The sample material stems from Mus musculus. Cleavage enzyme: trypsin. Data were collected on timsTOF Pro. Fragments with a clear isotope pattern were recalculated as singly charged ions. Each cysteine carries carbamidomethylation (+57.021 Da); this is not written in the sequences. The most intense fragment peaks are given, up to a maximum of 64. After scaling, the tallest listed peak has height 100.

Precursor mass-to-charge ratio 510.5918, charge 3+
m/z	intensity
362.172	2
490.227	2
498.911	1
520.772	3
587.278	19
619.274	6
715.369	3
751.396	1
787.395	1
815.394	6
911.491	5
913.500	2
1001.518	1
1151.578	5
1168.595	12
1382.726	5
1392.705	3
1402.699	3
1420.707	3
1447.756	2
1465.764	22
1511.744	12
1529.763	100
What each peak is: b2 (362.172), b3 (490.227), b8++ (520.772), y5 (587.278), b4 (619.274), y6 (715.369), b6-CH4SO (751.396), a6 (787.395), b6 (815.394), y8 (911.491), b9-H2O (1151.578), y10 (1168.595), y11 (1382.726), precursor (1529.763)
Rank 1: M(ox)K(hib)QEPVKPEEGR
Estimated probability: 90%
Formula: C64H108N18O23S; Precursor error: -1.3 ppm; Share of listed intensity explained: 77%; Order not shown by the fragments: P5-V6, E9-R12